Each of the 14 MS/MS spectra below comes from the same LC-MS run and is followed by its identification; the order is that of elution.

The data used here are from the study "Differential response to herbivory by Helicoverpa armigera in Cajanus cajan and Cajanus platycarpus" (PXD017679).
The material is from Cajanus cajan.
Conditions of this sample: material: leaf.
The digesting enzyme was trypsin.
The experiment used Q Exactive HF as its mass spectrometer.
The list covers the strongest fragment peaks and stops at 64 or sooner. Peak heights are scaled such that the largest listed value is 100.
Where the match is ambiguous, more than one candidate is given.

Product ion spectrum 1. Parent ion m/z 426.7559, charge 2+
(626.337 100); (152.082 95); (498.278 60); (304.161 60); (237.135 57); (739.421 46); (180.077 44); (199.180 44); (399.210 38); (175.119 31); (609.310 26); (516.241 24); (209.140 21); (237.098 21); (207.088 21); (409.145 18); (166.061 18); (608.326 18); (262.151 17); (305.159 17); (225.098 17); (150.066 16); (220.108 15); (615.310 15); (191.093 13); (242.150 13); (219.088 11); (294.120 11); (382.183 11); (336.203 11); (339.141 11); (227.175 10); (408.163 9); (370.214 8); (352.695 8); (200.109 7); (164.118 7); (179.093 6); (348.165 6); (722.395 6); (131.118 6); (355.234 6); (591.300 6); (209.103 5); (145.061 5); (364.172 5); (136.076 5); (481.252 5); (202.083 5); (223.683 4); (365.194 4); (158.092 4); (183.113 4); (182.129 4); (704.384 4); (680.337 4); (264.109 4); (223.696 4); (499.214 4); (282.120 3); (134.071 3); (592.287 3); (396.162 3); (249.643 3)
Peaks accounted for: 175.119 y1 +R, 262.151 y2 +S, 399.210 y3 +H, 498.278 y4 +V, 249.643 y4++, 626.337 y5 +Q, 739.421 y6 +L, 370.214 y6++, 227.175 b2 +IL, 355.234 b3 +Q, 158.092 y1-NH3, 382.183 y3-NH3, 481.252 y4-NH3, 608.326 y5-H2O, 609.310 y5-NH3, 305.159 y5-NH3++, 722.395 y6-NH3, 199.180 a2, 207.088 HS-H2O internal, 209.140 VH-CO internal, 225.098 HS internal, 237.135 VH internal, 242.150 LQ internal, 365.194 QVH internal
Top candidate: ILQVHSR
Confidence: 0.99
Calculated mass: 851.4977 Da | Error: -0.6 ppm

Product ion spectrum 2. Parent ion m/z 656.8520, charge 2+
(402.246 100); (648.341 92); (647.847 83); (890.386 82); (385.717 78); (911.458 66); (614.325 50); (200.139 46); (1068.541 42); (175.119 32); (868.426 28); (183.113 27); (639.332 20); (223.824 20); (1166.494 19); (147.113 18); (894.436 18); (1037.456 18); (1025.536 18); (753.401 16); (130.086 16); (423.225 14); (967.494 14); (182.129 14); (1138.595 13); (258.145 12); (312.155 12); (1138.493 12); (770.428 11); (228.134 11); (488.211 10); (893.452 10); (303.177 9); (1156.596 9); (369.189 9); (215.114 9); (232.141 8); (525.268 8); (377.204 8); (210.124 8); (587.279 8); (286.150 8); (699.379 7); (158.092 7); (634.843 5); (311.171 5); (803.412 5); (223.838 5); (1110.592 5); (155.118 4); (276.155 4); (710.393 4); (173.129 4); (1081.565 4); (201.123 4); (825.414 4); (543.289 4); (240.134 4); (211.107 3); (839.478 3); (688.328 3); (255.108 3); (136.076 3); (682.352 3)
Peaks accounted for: 175.119 y1 +R, 232.141 y2 +G, 303.177 y3 +A, 402.246 y4 +V, 614.325 y6 +PD, 770.428 y7 +R, 385.717 y7++, 543.289 y10++ +TVD, 228.134 b2 +QV, 699.379 b6, 911.458 b8 +PD, 1081.565 b10 +VA, 1138.595 b11 +G, 158.092 y1-NH3, 215.114 y2-NH3, 286.150 y3-NH3, 753.401 y7-NH3, 377.204 y7-NH3++, 868.426 y8-NH3, 967.494 y9-NH3, 1068.541 y10-NH3, 210.124 b2-H2O, 211.107 b2-NH3, 311.171 b3-H2O, 312.155 b3-NH3, 525.268 b5-H2O, 682.352 b6-NH3, 893.452 b8-H2O, 894.436 b8-NH3, 200.139 a2, 1110.592 a11, 647.847 parent-H2O++, 648.341 parent-NH3++, 173.129 VT-CO internal, 183.113 VT-H2O internal, 201.123 VT internal, 369.189 DRP internal
Top candidate: QVTVDRPDVAGR
Confidence: 0.99
Calculated mass: 1311.6895 Da | Error: -0.0 ppm

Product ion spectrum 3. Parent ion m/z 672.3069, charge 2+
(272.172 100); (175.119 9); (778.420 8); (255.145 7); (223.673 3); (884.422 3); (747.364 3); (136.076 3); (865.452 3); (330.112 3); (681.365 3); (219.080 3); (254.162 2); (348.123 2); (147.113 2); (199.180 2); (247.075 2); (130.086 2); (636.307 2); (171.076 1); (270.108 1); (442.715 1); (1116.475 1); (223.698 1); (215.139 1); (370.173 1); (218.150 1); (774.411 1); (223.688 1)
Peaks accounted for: 147.113 y1 +K, 681.365 y7, 778.420 y8 +P, 865.452 y9 +S, 247.075 b2 +DM, 348.123 b3 +T, 130.086 y1-NH3, 330.112 b3-H2O, 219.080 a2
Top candidate: DMTMSPPGSHGVK
Confidence: 0.99
Calculated mass: 1342.6010 Da | Error: -1.3 ppm

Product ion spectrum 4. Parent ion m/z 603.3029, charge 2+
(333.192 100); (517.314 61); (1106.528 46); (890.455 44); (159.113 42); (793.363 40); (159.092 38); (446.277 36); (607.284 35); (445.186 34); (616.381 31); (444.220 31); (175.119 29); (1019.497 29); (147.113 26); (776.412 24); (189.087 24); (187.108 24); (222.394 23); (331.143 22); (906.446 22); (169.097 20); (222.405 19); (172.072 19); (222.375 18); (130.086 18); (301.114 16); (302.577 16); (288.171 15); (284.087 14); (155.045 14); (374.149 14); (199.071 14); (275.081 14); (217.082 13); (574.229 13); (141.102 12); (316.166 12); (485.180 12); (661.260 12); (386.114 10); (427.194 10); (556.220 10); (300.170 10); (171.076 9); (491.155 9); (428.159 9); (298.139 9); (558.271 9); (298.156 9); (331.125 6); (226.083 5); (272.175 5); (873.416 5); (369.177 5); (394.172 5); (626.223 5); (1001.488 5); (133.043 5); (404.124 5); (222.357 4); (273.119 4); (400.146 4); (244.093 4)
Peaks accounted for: 147.113 y1 +K, 333.192 y2 +W, 446.277 y3 +I, 517.314 y4 +A, 616.381 y5 +V, 776.412 y6 +C[Carbamidomethyl], 890.455 y7 +N, 1019.497 y8 +E, 1106.528 y9 +S, 187.108 b2 +VS, 873.416 b8, 130.086 y1-NH3, 316.166 y2-NH3, 1001.488 y8-H2O, 169.097 b2-H2O, 298.139 b3-H2O, 159.113 a2, 189.087 SE-CO internal, 199.071 SE-H2O internal, 217.082 SE internal, 226.083 EN-H2O internal, 244.093 EN internal, 272.175 IW-CO internal, 275.081 NC[Carbamidomethyl] internal, 300.170 IW internal, 331.125 SEN internal, 331.143 C[Carbamidomethyl]VA internal, 374.149 NC[Carbamidomethyl]V internal, 386.114 ENC[Carbamidomethyl]-H2O internal, 404.124 ENC[Carbamidomethyl] internal, 445.186 NC[Carbamidomethyl]VA internal, 491.155 SENC[Carbamidomethyl] internal, 133.043 immonium C(cam), 159.092 immonium W
Top candidate: VSENC[Carbamidomethyl]VAIWK
Confidence: 0.99
Calculated mass: 1204.5910 Da | Error: +0.2 ppm

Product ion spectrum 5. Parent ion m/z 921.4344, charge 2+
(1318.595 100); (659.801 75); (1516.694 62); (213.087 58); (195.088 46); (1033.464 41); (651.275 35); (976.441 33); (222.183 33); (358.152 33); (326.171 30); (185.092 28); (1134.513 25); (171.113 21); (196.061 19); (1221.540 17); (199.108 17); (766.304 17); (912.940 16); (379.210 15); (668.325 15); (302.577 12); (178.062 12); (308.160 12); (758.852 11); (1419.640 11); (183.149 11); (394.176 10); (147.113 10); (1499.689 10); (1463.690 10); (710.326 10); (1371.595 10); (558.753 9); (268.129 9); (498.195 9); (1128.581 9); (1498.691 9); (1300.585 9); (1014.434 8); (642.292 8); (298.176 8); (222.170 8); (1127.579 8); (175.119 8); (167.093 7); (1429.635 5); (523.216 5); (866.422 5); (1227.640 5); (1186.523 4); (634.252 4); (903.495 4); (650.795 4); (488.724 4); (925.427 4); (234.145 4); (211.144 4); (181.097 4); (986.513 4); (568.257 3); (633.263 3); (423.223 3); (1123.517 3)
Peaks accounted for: 147.113 y1 +K, 234.145 y2 +S, 394.176 y3 +C[Carbamidomethyl], 523.216 y4 +E, 651.275 y5 +Q, 766.304 y6 +D, 976.441 y8 +PL, 488.724 y8++, 1033.464 y9 +G, 1134.513 y10 +T, 1221.540 y11 +S, 1318.595 y12 +P, 659.801 y12++, 1419.640 y13 +T, 710.326 y13++, 1516.694 y14 +P, 758.852 y14++, 213.087 b2 +DP, 326.171 b3 +I, 423.223 b4 +P, 866.422 b9, 633.263 y5-H2O, 634.252 y5-NH3, 558.753 y10-H2O++, 1300.585 y12-H2O, 650.795 y12-H2O++, 1498.691 y14-H2O, 308.160 b3-H2O, 185.092 a2, 298.176 a3, 171.113 PT-CO internal, 181.097 PT-H2O internal, 183.149 PI-CO internal, 199.108 PT internal, 211.144 PI internal, 1499.689 y14-H2O 13C
Top candidate: DPIPTPSTGPLDQEC[Carbamidomethyl]SK
Confidence: 0.99
Calculated mass: 1840.8513 Da | Error: +1.6 ppm

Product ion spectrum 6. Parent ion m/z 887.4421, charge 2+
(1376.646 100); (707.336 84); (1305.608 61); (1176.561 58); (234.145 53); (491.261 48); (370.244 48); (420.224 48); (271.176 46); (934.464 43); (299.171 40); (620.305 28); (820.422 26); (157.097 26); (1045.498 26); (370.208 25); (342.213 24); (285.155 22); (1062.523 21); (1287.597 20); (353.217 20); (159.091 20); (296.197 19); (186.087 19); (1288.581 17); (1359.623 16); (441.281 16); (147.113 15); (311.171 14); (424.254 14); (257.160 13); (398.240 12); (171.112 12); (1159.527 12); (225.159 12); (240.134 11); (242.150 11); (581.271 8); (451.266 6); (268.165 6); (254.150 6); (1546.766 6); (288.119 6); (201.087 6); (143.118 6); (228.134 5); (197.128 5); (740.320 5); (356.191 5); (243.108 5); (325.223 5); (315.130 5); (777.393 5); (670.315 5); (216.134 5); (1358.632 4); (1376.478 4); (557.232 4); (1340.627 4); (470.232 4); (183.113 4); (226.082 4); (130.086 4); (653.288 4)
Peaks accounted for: 147.113 y1 +K, 234.145 y2 +S, 420.224 y3 +W, 491.261 y4 +A, 620.305 y5 +E, 707.336 y6 +S, 820.422 y7 +L, 934.464 y8 +N, 1062.523 y9 +Q, 1176.561 y10 +N, 1305.608 y11 +E, 1376.646 y12 +A, 157.097 b2 +VG, 228.134 b3 +A, 285.155 b4 +G, 398.240 b5 +L, 130.086 y1-NH3, 216.134 y2-H2O, 1045.498 y9-NH3, 1159.527 y10-NH3, 1287.597 y11-H2O, 1288.581 y11-NH3, 1358.632 y12-H2O, 1359.623 y12-NH3, 451.266 b6-H2O, 257.160 a4, 370.244 a5, 143.118 GL-CO internal, 171.112 GL internal, 186.087 GAG internal, 201.087 AE internal, 242.150 AGL internal, 243.108 NQ internal, 288.119 SEA internal, 299.171 GAGL internal, 315.130 AEN internal, 356.191 QNL internal, 470.232 NQNL internal, 159.091 immonium W
Top candidate: VGAGLAENQNLSEAWSK
Confidence: 0.99
Calculated mass: 1772.8693 Da | Error: +0.2 ppm

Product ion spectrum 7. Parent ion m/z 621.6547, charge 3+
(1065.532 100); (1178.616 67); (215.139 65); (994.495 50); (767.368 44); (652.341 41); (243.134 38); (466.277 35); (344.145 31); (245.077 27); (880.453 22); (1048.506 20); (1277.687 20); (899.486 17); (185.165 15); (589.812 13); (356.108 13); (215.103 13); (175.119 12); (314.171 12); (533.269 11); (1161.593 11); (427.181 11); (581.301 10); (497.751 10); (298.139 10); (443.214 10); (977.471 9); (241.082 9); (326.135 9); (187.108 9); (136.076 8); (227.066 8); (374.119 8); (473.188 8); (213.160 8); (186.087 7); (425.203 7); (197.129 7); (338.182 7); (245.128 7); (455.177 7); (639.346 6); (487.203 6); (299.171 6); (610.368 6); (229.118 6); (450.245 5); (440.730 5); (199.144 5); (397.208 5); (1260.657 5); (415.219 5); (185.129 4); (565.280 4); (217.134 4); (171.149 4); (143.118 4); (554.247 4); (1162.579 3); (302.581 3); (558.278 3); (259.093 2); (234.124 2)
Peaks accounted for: 175.119 y1 +R, 338.182 y2 +Y, 466.277 y3 +K, 581.301 y4 +D, 652.341 y5 +A, 767.368 y6 +D, 880.453 y7 +L, 440.730 y7++, 994.495 y8 +N, 497.751 y8++, 1065.532 y9 +A, 533.269 y9++, 1178.616 y10 +I, 589.812 y10++, 1277.687 y11 +V, 639.346 y11++, 243.134 b2 +LE, 487.203 b4 +ED, 977.471 y8-NH3, 1048.506 y9-NH3, 1161.593 y10-NH3, 1260.657 y11-NH3, 215.139 a2, 171.149 VV-CO internal, 185.129 IA internal, 185.165 VI-CO internal, 186.087 AN internal, 187.108 DV-CO internal, 199.144 VV internal, 213.160 VI internal, 215.103 DV internal, 227.066 ED-H2O internal, 229.118 LD internal, 241.082 EE-H2O internal, 245.077 ED internal, 259.093 EE internal, 299.171 IAN internal, 314.171 DVV internal, 326.135 EDV-H2O internal, 344.145 EDV internal, 356.108 EED-H2O internal, 374.119 EED internal, 443.214 EDVV internal, 473.188 EEDV internal, 136.076 immonium Y
Top candidate: LEEDVVIANLDADKYR
Confidence: 0.99
Calculated mass: 1861.9422 Da | Error: +0.1 ppm

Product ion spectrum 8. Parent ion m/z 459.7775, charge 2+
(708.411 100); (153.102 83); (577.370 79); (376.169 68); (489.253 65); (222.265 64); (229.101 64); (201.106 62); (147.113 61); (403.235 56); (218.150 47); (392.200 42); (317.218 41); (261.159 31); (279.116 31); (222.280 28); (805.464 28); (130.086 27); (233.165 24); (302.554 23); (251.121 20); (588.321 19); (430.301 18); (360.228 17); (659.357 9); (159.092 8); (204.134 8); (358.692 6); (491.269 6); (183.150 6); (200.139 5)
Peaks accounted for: 147.113 y1 +K, 218.150 y2 +A, 317.218 y3 +V, 430.301 y4 +I, 577.370 y5 +F, 708.411 y6 +M, 805.464 y7 +P, 403.235 y7++, 489.253 b4, 130.086 y1-NH3, 200.139 y2-H2O, 183.150 a2, 201.106 PM-CO internal, 229.101 PM internal, 233.165 FI-CO internal, 251.121 MF-CO internal, 261.159 FI internal, 279.116 MF internal, 360.228 FIV internal, 376.169 PMF internal, 392.200 MFI internal, 491.269 MFIV internal, 588.321 PMFIV internal, 659.357 PMFIVA internal
Top candidate: IPMFIVAK
Confidence: 0.99
Calculated mass: 917.5408 Da | Error: -0.4 ppm

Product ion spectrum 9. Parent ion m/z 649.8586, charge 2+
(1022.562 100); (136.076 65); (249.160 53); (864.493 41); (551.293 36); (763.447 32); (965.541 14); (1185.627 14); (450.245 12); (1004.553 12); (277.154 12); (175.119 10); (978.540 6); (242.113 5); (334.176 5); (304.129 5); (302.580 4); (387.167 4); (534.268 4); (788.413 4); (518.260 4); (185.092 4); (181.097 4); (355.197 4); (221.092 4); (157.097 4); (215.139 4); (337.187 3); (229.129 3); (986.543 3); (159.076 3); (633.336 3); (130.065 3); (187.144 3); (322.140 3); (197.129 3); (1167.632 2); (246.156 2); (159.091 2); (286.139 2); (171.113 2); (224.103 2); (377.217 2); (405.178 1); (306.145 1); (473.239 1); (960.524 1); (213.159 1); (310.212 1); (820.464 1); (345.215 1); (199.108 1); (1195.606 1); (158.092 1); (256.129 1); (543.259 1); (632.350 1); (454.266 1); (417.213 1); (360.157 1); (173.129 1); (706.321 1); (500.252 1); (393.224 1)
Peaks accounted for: 175.119 y1 +R, 246.156 y2 +A, 393.224 y3 +F, 450.245 y4 +G, 551.293 y5 +T, 763.447 y7 +LV, 864.493 y8 +T, 965.541 y9 +T, 1022.562 y10 +G, 1185.627 y11 +Y, 277.154 b2 +LY, 334.176 b3 +G, 158.092 y1-NH3, 229.129 y2-NH3, 534.268 y5-NH3, 632.350 y6-H2O, 633.336 y6-NH3, 1004.553 y10-H2O, 417.213 b4-H2O, 518.260 b5-H2O, 249.160 a2, 159.076 GT internal, 187.144 TL-CO internal, 197.129 TL-H2O internal, 213.159 LV internal, 215.139 TL internal, 221.092 YG internal, 304.129 YGT-H2O internal, 306.145 TGF internal, 322.140 YGT internal, 136.076 immonium Y
Top candidate: LYGTTLVTGFAR
Confidence: 0.99
Calculated mass: 1297.7030 Da | Error: -0.3 ppm

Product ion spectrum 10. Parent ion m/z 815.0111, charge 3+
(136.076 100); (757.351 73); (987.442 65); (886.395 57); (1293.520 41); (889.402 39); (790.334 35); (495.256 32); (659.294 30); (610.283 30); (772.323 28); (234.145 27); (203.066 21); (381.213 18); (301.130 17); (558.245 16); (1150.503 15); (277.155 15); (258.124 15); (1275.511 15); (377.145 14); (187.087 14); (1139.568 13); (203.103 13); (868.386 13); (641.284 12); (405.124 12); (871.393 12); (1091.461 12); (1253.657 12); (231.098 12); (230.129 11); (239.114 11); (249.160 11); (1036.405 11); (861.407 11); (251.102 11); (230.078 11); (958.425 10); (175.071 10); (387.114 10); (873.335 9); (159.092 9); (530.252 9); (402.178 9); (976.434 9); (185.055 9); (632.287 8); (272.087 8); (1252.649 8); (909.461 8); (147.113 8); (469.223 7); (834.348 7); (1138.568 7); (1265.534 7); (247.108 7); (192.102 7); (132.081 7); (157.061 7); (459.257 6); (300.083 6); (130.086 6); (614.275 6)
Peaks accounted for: 147.113 y1 +K, 234.145 y2 +S, 381.213 y3 +F, 495.256 y4 +N, 610.283 y5 +D, 757.351 y6 +F, 886.395 y7 +E, 987.442 y8 +T, 1150.503 y9 +Y, 1265.534 y10 +D, 258.124 b2 +AW, 558.245 b4 +YH, 659.294 b5 +T, 790.334 b6 +M, 889.402 b7 +V, 976.434 b8 +S, 1091.461 b9 +D, 1293.520 b11 +SD, 130.086 y1-NH3, 868.386 y7-H2O, 641.284 b5-H2O, 772.323 b6-H2O, 871.393 b7-H2O, 958.425 b8-H2O, 1275.511 b11-H2O, 230.129 a2, 530.252 a4, 861.407 a7, 175.071 SD-CO internal, 185.055 SD-H2O internal, 203.066 SD internal, 203.103 TE-CO internal, 230.078 DN internal, 231.098 TE internal, 239.114 HT internal, 301.130 YH internal, 377.145 FDN internal, 402.178 YHT internal, 405.124 SDSD internal, 469.223 HTMV internal, 136.076 immonium Y, 159.092 immonium W
Top candidate: AWYHTMVSDSDYTEFDNFSK
Confidence: 0.99
Calculated mass: 2442.0110 Da | Error: +0.2 ppm

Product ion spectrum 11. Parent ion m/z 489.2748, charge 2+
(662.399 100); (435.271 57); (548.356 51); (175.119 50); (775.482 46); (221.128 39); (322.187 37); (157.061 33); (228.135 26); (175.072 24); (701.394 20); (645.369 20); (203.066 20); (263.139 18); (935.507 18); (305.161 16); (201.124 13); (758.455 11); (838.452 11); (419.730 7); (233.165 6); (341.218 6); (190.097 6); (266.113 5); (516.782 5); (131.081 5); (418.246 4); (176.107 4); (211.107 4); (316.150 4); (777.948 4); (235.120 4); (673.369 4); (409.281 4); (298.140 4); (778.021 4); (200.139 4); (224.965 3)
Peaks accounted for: 175.119 y1 +R, 322.187 y2 +F, 435.271 y3 +L, 548.356 y4 +L, 662.399 y5 +N, 775.482 y6 +L, 203.066 b2 +SD, 316.150 b3 +L, 305.161 y2-NH3, 418.246 y3-NH3, 645.369 y5-NH3, 758.455 y6-NH3, 298.140 b3-H2O, 175.072 a2, 200.139 LN-CO internal, 228.135 LN internal, 341.218 LNL internal
Top candidate: SDLNLLFR
Confidence: 0.99
Calculated mass: 976.5342 Da | Error: +0.9 ppm

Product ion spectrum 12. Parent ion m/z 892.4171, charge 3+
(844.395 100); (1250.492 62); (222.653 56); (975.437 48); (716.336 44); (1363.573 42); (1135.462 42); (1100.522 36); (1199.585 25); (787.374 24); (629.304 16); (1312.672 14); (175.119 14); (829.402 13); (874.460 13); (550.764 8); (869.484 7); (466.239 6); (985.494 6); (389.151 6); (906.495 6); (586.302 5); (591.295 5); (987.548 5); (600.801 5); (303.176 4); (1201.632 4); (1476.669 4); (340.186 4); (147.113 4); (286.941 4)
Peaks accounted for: 175.119 y1 +R, 303.176 y2 +Q, 466.239 y3 +Y, 629.304 y4 +Y, 716.336 y5 +S, 787.374 y6 +A, 844.395 y7 +G, 975.437 y8 +M, 1135.462 y9 +C[Carbamidomethyl], 1250.492 y10 +D, 1363.573 y11 +L, 1476.669 y12 +I, 829.402 b8, 985.494 b10 +GV, 1100.522 b11 +D, 550.764 b11++, 1199.585 b12 +V, 1312.672 b13 +I, 340.186 b3-NH3, 591.295 b12-H2O++, 389.151 LDC[Carbamidomethyl] internal
Top candidate: VKEETGGQGVDVILDC[Carbamidomethyl]MGASYYQR
Confidence: 0.99
Calculated mass: 2674.2367 Da | Error: -2.7 ppm

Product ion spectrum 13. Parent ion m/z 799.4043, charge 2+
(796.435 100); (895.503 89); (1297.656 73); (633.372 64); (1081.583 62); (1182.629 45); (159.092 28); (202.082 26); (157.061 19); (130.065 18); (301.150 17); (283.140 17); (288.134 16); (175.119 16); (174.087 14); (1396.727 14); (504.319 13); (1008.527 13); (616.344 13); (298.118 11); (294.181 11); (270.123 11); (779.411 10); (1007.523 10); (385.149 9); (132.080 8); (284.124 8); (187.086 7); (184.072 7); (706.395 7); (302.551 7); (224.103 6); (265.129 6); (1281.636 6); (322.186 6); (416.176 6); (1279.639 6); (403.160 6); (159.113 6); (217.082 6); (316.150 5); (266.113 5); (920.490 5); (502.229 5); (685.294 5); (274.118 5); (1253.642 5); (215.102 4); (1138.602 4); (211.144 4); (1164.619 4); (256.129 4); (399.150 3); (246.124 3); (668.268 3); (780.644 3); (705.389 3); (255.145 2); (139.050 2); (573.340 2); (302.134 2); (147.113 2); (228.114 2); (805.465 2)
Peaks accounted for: 175.119 y1 +R, 322.186 y2 +F, 633.372 y5 +PTL, 796.435 y6 +Y, 895.503 y7 +V, 1081.583 y8 +W, 1182.629 y9 +T, 1297.656 y10 +D, 1396.727 y11 +V, 202.082 b2 +NS, 301.150 b3 +V, 416.176 b4 +D, 616.344 y5-NH3, 779.411 y6-NH3, 1164.619 y9-H2O, 1279.639 y10-H2O, 184.072 b2-H2O, 283.140 b3-H2O, 284.124 b3-NH3, 399.150 b4-NH3, 685.294 b6-H2O, 174.087 a2, 215.102 VD internal, 217.082 DT internal, 270.123 TW-H2O internal, 288.134 TW internal, 302.134 SVD internal, 316.150 VDT internal, 385.149 DTW-H2O internal, 403.160 DTW internal, 502.229 VDTW internal, 159.092 immonium W
Top candidate: NSVDTWVYPTLFR
Confidence: 0.99
Calculated mass: 1596.7936 Da | Error: +0.3 ppm

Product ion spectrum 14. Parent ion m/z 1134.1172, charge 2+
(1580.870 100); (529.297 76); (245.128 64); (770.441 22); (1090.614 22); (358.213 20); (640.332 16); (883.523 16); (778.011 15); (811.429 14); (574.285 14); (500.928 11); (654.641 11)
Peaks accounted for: 529.297 y5, 770.441 y7 +LQ, 883.523 y8 +I, 1580.870 y15, 1090.614 y20++, 574.285 b5, 640.332 y6-NH3, 245.128 PF internal, 358.213 LPF internal
Top candidate: SELPFLPSNTQAVILQPLGDK
Confidence: 0.90
Calculated mass: 2266.2209 Da | Error: -0.5 ppm